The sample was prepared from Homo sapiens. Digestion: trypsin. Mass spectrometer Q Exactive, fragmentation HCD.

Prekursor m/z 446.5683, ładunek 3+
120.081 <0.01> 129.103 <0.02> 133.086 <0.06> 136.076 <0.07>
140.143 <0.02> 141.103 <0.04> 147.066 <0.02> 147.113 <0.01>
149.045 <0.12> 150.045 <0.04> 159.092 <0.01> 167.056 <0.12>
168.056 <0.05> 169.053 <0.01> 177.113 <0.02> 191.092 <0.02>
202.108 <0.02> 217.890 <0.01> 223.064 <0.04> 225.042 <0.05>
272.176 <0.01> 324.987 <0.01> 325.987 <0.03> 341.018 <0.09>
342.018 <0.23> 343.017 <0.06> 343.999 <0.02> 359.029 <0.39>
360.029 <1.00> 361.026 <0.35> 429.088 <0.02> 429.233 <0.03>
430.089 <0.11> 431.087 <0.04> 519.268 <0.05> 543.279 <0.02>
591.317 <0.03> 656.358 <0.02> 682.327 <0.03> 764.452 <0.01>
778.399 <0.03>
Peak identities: 519.268 (y4); 682.327 (y5); 543.279 (b4); 656.358 (b5); 778.399 (y6-NH3); 136.076 (imm. Y); 159.092 (imm. W)
Possible identities:
1. KLDE(+57.02)LYGTWR (prob. 15%)
2. KLD(+57.02)ELYGTWR (prob. 15%)
Precursor neutral mass: 1336.683 Da